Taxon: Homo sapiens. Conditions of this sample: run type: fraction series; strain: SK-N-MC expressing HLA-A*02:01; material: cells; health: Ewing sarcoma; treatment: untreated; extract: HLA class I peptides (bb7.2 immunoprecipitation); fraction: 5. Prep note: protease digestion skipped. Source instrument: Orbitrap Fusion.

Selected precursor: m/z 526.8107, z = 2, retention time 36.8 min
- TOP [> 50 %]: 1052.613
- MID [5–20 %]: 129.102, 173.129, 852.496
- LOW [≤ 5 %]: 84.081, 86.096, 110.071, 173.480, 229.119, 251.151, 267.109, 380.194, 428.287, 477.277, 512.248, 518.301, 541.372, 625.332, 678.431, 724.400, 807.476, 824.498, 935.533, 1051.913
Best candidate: SLKVIHEQV (0.99)
Modifications: none
Precursor error: +4.0 ppm
Matched intensity: 89%
Cleavages seen: 7 of 8
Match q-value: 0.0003
Source protein: DNA topoisomerase 2-alpha (TOP2A, P11388)
Species: Homo sapiens
Precursor neutral mass: 1051.607 Da
Order taken from the database: S1-L2
Fragment annotation: 84.081 (immonium K-NH3), 86.096 (immonium L/I), 110.071 (immonium H), 173.129 (a2), 229.119 (y2-NH3), 380.194 (internal IHE), 428.287 (b4), 512.248 (y4), 518.301 (p-NH3 2+), 541.372 (b5), 625.332 (y5), 678.431 (b6), 724.400 (y6), 807.476 (b7), 852.496 (y7), 935.533 (b8), 1052.613 (p)